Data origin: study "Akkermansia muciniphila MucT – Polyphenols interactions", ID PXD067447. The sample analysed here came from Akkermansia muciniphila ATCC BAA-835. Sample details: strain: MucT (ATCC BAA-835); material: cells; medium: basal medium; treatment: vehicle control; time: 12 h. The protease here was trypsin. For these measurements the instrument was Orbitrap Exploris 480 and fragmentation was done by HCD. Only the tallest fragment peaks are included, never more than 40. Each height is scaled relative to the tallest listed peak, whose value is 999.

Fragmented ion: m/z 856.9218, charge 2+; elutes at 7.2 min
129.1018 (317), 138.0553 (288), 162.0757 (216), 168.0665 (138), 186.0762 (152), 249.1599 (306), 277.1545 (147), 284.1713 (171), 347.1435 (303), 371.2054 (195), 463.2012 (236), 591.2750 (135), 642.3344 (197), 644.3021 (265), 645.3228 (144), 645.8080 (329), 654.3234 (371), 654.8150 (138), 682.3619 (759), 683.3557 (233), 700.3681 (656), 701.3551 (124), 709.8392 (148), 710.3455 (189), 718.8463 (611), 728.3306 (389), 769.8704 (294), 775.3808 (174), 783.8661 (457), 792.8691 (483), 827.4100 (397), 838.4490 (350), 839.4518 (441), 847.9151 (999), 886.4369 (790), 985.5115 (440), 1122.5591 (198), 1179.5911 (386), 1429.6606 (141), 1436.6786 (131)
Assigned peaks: {"284.17": "y2", "371.21": "y3", "644.30": "y6", "886.44": "y9", "985.51": "y10", "1122.56": "y11", "1179.59": "y12", "654.32": "y13++", "1436.68": "y14", "718.85": "y14++", "775.38": "y15++", "277.15": "b2", "591.28": "b5", "728.33": "b6", "827.41": "b7", "1429.66": "b14", "783.87": "b15++", "129.10": "y1-H2O", "645.32": "y13-H2O++", "645.81": "y13-NH3++", "709.84": "y14-H2O++", "710.35": "y14-NH3++", "249.16": "a2", "847.92": "p-H2O++"}
Match: YIEQGHVGGKGSESHK
Certainty: 99%
Other candidates: n/a
Elemental formula: C73H113N23O25
Mass error: +0.7 ppm
Bond coverage: 11 of 15
Measured neutral mass: 1711.829 Da
Stretches of unproven order: G8-K10, G11-E13